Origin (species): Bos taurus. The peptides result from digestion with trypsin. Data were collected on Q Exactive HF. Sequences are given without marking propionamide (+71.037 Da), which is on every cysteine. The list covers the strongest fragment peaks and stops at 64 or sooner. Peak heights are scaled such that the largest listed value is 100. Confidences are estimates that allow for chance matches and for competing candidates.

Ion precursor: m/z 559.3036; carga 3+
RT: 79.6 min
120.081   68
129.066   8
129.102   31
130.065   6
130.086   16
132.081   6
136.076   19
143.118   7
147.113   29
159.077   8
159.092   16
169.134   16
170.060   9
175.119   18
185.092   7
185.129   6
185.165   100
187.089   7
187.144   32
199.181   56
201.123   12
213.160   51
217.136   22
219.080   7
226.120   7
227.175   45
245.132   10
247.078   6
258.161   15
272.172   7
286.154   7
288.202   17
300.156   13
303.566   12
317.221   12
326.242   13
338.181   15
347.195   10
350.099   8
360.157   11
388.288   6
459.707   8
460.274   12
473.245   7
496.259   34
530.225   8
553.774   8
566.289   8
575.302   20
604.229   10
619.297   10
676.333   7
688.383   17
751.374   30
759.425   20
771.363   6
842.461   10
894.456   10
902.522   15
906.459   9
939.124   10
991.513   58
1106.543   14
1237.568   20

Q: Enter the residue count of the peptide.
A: Residues: 14.

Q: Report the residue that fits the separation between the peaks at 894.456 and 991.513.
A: The residue matching the gap of 97.057 is proline (P), residue mass 97.053.

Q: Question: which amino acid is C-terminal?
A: Lysine [K].

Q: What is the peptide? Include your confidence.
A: LVILMDPFEDDLKK - 99%

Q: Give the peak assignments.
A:
| m/z | ion |
|---|---|
| 120.081 | immonium F |
| 129.102 | y(1)-H2O |
| 130.086 | y(1)-NH3 |
| 147.113 | y(1) |
| 185.165 | a(2) |
| 213.160 | b(2) |
| 326.242 | b(3) |
| 360.157 | int(LMD) |
| 388.288 | y(3) |
| 473.245 | int(ILMD) |
| 496.259 | y(8)^2 |
| 553.774 | y(9)^2 |
| 604.229 | int(PFEDD) |
| 619.297 | y(10)^2 |
| 894.456 | y(7) |
| 991.513 | y(8) |
| 1106.543 | y(9) |
| 1237.568 | y(10) |

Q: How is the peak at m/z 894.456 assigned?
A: Ion y(7) is the peak at m/z 894.456: the last 7 residues (FEDDLKK), charge 1+.